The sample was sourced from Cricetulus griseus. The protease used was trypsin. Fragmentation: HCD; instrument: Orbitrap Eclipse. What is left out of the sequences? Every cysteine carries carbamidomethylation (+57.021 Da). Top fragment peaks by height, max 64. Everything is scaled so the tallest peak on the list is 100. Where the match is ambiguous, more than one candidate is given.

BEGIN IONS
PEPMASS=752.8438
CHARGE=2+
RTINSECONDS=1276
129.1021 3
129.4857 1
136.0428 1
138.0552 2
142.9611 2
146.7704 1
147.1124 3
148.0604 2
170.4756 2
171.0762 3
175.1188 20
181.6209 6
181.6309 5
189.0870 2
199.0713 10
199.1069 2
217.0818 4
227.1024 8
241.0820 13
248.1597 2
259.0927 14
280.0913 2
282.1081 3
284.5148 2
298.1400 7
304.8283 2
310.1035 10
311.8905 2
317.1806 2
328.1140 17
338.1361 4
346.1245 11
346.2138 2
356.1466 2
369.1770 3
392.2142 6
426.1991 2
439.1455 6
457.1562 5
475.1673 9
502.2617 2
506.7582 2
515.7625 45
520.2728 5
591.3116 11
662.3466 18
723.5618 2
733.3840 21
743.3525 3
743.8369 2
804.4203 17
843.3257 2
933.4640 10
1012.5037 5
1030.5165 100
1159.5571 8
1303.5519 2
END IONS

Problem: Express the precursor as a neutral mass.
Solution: 1503.673 Da, from (m/z − 1.00728) × 2.

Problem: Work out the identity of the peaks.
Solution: {"y1+": 147.1124, "y2+": 248.1597, "y4+": 392.2142, "y5+": 520.2728, "y6+": 591.3116, "y7+": 662.3466, "y8+": 733.3840, "y9+": 804.4203, "y10+": 933.4640, "y11+": 1030.5165, "y11++": 515.7625, "y12+": 1159.5571, "b2+": 217.0818, "b3+": 346.1245, "b4+": 475.1673, "y1-H2O+": 129.1021, "y3-H2O+": 317.1806, "y5-H2O+": 502.2617, "y11-H2O+": 1012.5037, "y11-H2O++": 506.7582, "b2-H2O+": 199.0713, "b3-H2O+": 328.1140, "b4-H2O+": 457.1562, "a2+": 189.0870, "precursor-H2O++": 743.8369, "int EP-CO": 199.1069, "int EP": 227.1024, "int EE-H2O": 241.0820, "int EE": 259.0927, "int PEA": 298.1400, "int EEP-H2O": 338.1361, "int EEP": 356.1466, "int PEAA": 369.1770}

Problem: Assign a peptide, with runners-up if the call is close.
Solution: ESEEPEAAAAQGSTK
Conf.: very strong, 99%